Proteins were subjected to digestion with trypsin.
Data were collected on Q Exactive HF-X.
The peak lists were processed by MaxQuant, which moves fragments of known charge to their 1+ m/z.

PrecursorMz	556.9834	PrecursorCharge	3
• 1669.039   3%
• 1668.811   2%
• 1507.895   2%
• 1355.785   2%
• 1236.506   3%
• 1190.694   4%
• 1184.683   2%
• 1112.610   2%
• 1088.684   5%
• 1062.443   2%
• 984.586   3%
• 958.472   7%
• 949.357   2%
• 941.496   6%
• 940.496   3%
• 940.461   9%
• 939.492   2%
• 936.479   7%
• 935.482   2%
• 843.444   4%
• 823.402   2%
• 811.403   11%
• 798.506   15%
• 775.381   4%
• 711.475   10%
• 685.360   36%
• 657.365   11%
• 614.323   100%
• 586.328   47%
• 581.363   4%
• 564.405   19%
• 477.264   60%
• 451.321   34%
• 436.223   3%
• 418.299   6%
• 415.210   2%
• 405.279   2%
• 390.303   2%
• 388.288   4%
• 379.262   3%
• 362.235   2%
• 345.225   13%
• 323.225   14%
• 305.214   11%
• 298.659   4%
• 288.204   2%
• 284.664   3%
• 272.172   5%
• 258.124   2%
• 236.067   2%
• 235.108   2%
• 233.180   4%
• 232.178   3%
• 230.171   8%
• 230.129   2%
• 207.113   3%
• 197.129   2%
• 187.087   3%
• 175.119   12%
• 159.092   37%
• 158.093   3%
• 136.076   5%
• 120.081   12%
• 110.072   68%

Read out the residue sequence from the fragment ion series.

From precursor m/z 556.9834 and charge 3+, the neutral mass comes to 1667.928 Da.

Here is the y series, read from the C-terminus and starting from water plus a proton (19.018):
y1 451.321: +432.303 = K(+304.21)
y2 564.405: +113.084 = L/I
y3 711.475: +147.070 = F
y4 798.506: +87.031 = S
y5 984.586: +186.080 = W
Subtracting the last y ion from MH+: 684.35 = a gap, left open

b series, read from the N-terminus, starting from a proton (1.007):
b1 362.235: +361.228 = G with the terminal +304.21
b2 477.264: +115.029 = D
b3 614.323: +137.059 = H
b4 685.360: +71.037 = A
b6 958.472: +273.112 = possibly C(+57.02) + L/I, or S + W
MH+ less water exceeds the last b ion by 692.45, corresponding to a gap, left open

The matching sequence is (tmtpro)-GDHAWSFLK(tmtpro), which has a calculated mass of 1667.928 Da. The ladders do not distinguish L from I.

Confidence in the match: 99%
Fragment ions: 614.323 is b3; 110.072 is Imm-H; 477.264 is b2; 586.328 is a3; 159.092 is Imm-W; 685.360 is b4; 451.321 is y1; 564.405 is y2; 798.506 is y4; 120.081 is Imm-F; 657.365 is a4; 305.214 is tag ion; 711.475 is y3; 940.461 is b6-H2O; 958.472 is b6; 298.659 is b3-H2O++; 207.113 is SF-CO internal; 984.586 is y5; 436.223 is b5++; 230.129 is AW-CO internal; 258.124 is AW internal; 362.235 is b1; 235.108 is SF internal